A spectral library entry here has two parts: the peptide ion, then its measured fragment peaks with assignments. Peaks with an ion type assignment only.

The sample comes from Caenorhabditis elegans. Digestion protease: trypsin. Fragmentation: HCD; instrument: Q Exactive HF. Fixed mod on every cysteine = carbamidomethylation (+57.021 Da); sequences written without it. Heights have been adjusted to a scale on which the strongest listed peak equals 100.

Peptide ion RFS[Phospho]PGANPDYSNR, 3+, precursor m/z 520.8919
112.087: 8 [imm. R-NH3]
136.076: 23 [imm. Y]
175.119: 23 [y1+]
289.162: 7 [y2+]
304.177: 57 [b2+]
313.127: 5 [b5++]
340.163: 5 [internal PGAN]
367.168: 6 [y6-H2O++]
373.199: 76 [b3-H3PO4+]
376.169: 55 [y6++]
471.176: 18 [b3+]
527.274: 40 [b5-H3PO4+]
539.258: 100 [y4+]
598.310: 22 [b6-H3PO4+]
625.249: 53 [b5+]
636.272: 8 [y5-H2O+]
654.285: 81 [y5+]
668.289: 6 [a6+]
696.288: 38 [b6+]
712.351: 40 [b7-H3PO4+]
733.330: 19 [y6-H2O+]
751.336: 87 [y6+]
810.326: 29 [b7+]
Reliability: secure

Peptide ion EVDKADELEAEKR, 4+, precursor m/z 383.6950
112.087: 16 [imm. R-NH3]
175.119: 86 [y1+]
201.124: 22 [a2+]
211.107: 21 [b2-H2O+]
252.150: 24 [y4++]
303.214: 81 [y2+]
307.666: 26 [y5-H2O++]
428.727: 54 [y7-H2O++]
432.253: 24 [y3+]
435.220: 18 [y11+++]
454.227: 13 [b4-H2O+]
495.248: 16 [y8++]
503.295: 100 [y4+]
530.765: 18 [y9++]
614.326: 26 [y5-H2O+]
632.335: 75 [y5+]
Reliability: secure